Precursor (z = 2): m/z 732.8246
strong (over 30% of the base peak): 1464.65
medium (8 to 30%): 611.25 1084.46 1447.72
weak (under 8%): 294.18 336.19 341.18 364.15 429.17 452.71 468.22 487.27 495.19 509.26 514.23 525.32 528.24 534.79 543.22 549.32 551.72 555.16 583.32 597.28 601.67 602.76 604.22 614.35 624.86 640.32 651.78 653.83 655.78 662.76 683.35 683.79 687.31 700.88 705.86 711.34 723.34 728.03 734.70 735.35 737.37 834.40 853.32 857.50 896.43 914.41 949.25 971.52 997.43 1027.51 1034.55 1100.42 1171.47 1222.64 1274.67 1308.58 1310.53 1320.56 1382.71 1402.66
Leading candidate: (cam)-VSHSEDDC(cam)LAFK (less likely)
Measured neutral mass: 1463.635 Da
Identified fragments: 294.18 y(2); 468.22 b(4); 611.25 y(10)++; 735.35 y(6)-H2O; 997.43 y(8); 1084.46 y(9); 1100.42 b(9); 1171.47 b(10)

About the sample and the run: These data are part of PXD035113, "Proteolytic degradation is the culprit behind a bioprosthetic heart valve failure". Origin (species): Homo sapiens. Proteins were proteolysed with trypsin. Spectra were acquired on maXis.